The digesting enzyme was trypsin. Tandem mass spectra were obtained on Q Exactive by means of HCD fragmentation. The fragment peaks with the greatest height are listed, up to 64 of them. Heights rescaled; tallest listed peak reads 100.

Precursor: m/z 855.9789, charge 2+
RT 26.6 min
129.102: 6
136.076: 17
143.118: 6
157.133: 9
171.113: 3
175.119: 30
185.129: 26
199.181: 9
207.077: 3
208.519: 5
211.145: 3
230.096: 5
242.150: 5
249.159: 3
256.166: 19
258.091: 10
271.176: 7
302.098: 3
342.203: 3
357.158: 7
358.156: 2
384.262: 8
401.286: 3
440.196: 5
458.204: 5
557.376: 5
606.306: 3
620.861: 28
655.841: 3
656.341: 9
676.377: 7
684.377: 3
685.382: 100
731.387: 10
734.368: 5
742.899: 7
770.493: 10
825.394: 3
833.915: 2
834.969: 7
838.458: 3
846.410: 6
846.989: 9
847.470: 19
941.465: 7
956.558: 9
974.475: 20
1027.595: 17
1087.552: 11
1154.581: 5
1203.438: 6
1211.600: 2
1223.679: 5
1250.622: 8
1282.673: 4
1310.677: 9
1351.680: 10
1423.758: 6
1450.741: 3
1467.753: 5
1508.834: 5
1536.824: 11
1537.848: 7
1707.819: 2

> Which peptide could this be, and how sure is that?
LLDEGRAGENVGVLLR
Reliability: confident, 99%
Also possible: none in contention

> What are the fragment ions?
y13^2 = 685.382, y1 = 175.119, y12^2 = 620.861, int(VGV) = 256.166, p-17^2 = 847.470, y10 = 1027.595, b15 = 1536.824, y7 = 770.493, p-18^2 = 846.989, y9 = 956.558, a2 = 199.181, b13 = 1310.677, y3-17 = 384.262, y13-18^2 = 676.377, y14^2 = 742.899, b9 = 941.465, y2-17 = 271.176, b14 = 1423.758, b11 = 1154.581, y14-17 = 1467.753, y12-17 = 1223.679, int(DEGR) = 458.204, y5 = 557.376, a13 = 1282.673, b12^2 = 606.306, b13^2 = 655.841, int(DEG) = 302.098, b6 = 684.377, y3 = 401.286, b3 = 342.203, b12 = 1211.600

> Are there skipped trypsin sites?
The number of missed sites is 1: after R6.

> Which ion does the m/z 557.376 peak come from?
The ion at m/z 557.376 is y5, corresponding to the last 5 residues (GVLLR), charge 1+.

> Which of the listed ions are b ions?
b3, b6, b9, b11, b12, b13, b14 and b15.